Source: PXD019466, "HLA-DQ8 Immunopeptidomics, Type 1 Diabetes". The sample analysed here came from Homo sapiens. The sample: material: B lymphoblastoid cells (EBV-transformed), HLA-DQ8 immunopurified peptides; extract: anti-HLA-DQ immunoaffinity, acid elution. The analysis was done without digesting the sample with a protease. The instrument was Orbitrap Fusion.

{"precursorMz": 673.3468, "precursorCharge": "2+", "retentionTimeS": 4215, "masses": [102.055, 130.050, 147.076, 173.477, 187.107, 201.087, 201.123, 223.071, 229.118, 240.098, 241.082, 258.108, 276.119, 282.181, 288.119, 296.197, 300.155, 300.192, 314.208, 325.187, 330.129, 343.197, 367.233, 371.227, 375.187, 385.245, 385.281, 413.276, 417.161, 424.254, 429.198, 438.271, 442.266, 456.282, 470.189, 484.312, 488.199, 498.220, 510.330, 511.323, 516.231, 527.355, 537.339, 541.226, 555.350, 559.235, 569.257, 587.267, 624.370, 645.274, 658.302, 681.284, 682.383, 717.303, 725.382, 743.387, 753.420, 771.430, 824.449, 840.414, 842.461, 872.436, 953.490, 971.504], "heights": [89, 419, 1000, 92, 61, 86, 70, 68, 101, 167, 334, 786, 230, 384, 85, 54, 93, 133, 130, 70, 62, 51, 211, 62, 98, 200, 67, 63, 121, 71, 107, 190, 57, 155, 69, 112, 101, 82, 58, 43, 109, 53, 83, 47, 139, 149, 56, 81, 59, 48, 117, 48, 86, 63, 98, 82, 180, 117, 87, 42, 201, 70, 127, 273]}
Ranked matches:
#1 VSLLAASEAEVEQ (prob. 99%)
PTMs: none | Molecular formula: C57H96N14O23 | Calculated monoisotopic mass: 1344.6773 Da | Mass error: +1.3 ppm | Explained intensity: 67% | Bond coverage: 10 of 12 | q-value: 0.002 | Organism: Homo sapiens | Measured neutral mass: 1344.679 Da | Residues the ladder does not order: V1-S2, S7-E8
Interpreted peaks:
| m/z | ion |
|---|---|
| 147.076 | y1+ |
| 276.119 | y2+ |
| 375.187 | y3+ |
| 187.107 | b2+ |
| 300.192 | b3+ |
| 413.276 | b4+ |
| 484.312 | b5+ |
| 555.350 | b6+ |
| 771.430 | b8+ |
| 842.461 | b9+ |
| 971.504 | b10+ |
| 130.050 | y1-NH3+ |
| 258.108 | y2-H2O+ |
| 282.181 | b3-H2O+ |
| 537.339 | b6-H2O+ |
| 624.370 | b7-H2O+ |
| 753.420 | b8-H2O+ |
| 824.449 | b9-H2O+ |
| 953.490 | b10-H2O+ |
| 385.281 | a4+ |
| 527.355 | a6+ |
| 201.087 | int. EA |
| 201.123 | int. SL |
| 229.118 | int. EV |
| 288.119 | int. ASE |
| 296.197 | int. SLL-H2O |
| 300.155 | int. AEV |
| 314.208 | int. SLL |
| 330.129 | int. EAE |
| 343.197 | int. LAAS |
| 385.245 | int. SLLA |
| 417.161 | int. SEAE |
| 429.198 | int. EAEV |
| 102.055 | imm. E |